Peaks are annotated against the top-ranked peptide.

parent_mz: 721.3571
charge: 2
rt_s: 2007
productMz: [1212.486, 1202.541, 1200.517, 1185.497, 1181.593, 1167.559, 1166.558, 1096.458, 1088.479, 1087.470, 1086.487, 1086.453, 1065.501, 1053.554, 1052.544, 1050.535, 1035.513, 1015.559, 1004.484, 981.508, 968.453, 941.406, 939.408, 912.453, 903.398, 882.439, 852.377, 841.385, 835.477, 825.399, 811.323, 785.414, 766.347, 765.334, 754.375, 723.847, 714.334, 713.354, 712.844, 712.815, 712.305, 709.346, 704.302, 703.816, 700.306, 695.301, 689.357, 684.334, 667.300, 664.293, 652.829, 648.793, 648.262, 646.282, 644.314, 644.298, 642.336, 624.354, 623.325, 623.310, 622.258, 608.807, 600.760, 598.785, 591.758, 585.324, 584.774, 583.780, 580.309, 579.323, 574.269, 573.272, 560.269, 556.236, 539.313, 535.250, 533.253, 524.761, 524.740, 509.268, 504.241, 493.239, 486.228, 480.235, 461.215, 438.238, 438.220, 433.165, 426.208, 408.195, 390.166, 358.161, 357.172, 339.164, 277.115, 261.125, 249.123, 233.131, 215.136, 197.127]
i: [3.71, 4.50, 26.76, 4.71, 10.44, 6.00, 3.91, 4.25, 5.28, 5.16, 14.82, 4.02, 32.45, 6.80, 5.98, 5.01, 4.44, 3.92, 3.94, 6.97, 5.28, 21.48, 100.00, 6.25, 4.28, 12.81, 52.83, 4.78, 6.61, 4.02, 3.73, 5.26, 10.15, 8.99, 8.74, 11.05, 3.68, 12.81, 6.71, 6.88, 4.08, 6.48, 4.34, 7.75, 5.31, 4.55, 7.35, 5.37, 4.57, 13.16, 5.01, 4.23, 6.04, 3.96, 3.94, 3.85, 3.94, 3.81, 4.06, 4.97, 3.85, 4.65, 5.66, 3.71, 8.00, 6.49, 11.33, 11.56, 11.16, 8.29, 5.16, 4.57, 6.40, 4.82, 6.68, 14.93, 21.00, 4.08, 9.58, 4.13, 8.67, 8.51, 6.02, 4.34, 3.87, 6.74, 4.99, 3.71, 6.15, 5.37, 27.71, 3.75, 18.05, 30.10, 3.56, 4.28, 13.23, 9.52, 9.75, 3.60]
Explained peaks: y7 at 754.38, y8 at 882.44, y9 at 981.51, y10 at 1052.54, y11 at 1181.59, b2 at 261.13, b3 at 390.17, b4 at 461.22, b5 at 560.27, b11(2+) at 598.79, y6-17 at 623.31, b2-64 at 197.13, a2 at 233.13, parent-64(2+) at 689.36, parent-17(2+) at 712.84, y10 13C at 1053.55
Peptide: M[Oxidation]IEAVQNHIGSLN (70%)

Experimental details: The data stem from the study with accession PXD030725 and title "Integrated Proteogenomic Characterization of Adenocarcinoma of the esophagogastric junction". Material from Homo sapiens was analysed. Enzyme used for proteolysis: trypsin. The data come from autoflex.